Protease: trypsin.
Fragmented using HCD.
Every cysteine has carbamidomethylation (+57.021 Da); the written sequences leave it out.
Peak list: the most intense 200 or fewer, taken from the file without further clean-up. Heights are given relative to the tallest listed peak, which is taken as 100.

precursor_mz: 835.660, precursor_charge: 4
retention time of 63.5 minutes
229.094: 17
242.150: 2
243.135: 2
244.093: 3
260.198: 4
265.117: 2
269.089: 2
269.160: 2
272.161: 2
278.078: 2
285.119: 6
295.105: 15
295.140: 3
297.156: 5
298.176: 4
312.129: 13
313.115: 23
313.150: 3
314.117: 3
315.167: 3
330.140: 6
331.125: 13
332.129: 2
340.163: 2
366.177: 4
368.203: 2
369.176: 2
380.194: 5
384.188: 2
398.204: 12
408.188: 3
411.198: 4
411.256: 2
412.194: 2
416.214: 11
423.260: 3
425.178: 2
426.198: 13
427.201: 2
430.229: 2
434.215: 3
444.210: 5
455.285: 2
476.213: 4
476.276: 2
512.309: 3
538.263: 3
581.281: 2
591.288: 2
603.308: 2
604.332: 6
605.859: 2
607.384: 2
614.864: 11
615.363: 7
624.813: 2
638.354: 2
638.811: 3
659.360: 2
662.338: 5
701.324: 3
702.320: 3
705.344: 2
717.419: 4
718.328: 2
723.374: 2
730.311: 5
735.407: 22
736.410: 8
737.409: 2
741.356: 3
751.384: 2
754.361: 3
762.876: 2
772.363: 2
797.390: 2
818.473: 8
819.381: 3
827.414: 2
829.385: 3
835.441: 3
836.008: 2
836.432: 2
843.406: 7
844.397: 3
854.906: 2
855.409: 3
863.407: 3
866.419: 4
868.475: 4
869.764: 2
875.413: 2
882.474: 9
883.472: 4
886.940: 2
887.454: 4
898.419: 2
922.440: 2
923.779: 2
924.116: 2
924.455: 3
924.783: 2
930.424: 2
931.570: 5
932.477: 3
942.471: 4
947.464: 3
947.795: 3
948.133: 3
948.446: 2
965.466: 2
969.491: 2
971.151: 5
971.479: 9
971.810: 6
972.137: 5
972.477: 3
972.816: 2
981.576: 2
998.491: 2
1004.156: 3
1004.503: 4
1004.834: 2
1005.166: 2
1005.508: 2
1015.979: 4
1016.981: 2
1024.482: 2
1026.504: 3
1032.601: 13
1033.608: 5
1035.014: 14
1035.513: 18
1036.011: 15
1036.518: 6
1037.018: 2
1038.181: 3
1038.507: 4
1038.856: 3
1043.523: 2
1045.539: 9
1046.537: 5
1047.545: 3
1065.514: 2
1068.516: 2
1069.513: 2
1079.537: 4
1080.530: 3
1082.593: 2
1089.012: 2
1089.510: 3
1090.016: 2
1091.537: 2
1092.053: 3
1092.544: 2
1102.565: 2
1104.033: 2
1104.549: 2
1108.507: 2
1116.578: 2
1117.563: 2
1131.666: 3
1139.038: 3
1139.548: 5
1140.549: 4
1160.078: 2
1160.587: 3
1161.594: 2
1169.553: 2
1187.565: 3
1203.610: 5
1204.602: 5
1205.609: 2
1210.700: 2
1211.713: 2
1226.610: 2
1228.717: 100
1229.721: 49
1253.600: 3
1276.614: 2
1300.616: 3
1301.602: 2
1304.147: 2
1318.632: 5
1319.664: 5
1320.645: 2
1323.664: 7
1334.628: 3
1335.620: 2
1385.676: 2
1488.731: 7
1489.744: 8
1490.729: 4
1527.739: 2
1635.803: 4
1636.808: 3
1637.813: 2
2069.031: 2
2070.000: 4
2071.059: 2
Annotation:
260.198 → y_2 +IK
423.260 → y_3 +Y
638.354 → y_5 +SQ
735.407 → y_6 +P
368.203 → y_6^2+
882.474 → y_7 +F
1045.539 → y_8 +Y
1116.578 → y_9 +A
1203.610 → y_10 +S
1318.632 → y_11 +D
1488.731 → y_13 +GL
1635.803 → y_14 +F
886.940 → y_15^2+ +H
2069.031 → y_19
1035.014 → y_19^2+
1160.078 → y_21^2+ +HI
923.779 → y_25^3+
947.464 → y_26^3+ +A
971.151 → y_27^3+ +A
1004.156 → y_28^3+ +V
229.094 → b_2 +NN
330.140 → b_3 +T
1300.616 → y_11-18
1301.602 → y_11-17
1026.504 → y_19-17^2+
312.129 → b_3-18
313.115 → b_3-17
411.198 → b_4-18
1253.600 → b_12-18
844.397 → b_17-17^2+
1139.038 → b_23-18^2+
1139.548 → b_23-17^2+
242.150 → internal VAA
272.161 → internal TVA
295.140 → internal PSQ-18
297.156 → internal PGAA
313.150 → internal PSQ
315.167 → internal NTV
380.194 → internal EHI
425.178 → internal TGEH
434.215 → internal PGAAH
476.213 → internal PSQY
581.281 → internal PGAAHF
314.117 → b_3-17 M+1
736.410 → y_6 M+1
737.409 → y_6 M+2
883.472 → y_7 M+1
924.116 → y_25^3+ M+1
924.455 → y_25^3+ M+2
924.783 → y_25^3+ M+3
947.795 → y_26^3+ M+1
948.133 → y_26^3+ M+2
971.479 → y_27^3+ M+1
971.810 → y_27^3+ M+2
972.137 → y_27^3+ M+3
1035.513 → y_19^2+ M+1
1036.011 → y_19^2+ M+2
1036.518 → y_19^2+ M+3
1046.537 → y_8 M+1
1047.545 → y_8 M+2
1160.587 → y_21^2+ M+1
1489.744 → y_13 M+1
1636.808 → y_14 M+1
1637.813 → y_14 M+2
Leading candidate: NNTVAAYTGEHIPGAAHFGLDSAYFPSQYIK
Assignment confidence: 99%
PTMs: none; Calculated mass: 3338.5996 Da; Share of listed intensity explained: 36%; Backbone bonds with an ion: 19 of 30; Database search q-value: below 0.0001; Precursor neutral mass: 3338.611 Da; Residues whose order the peaks leave open: Y7-E10, H11-I12, P13-A16, G19-L20, S27-Q28, I30-K31
Probable second peptide in the scan: EGGSIPVTLTIQDLTK (2+), giving b_3 244.093, b_4 331.125, b_5 444.210, y_4 476.276, y_5 604.332, y_6 717.419, y_9 1032.601, y_10 1131.666, y_11 1228.717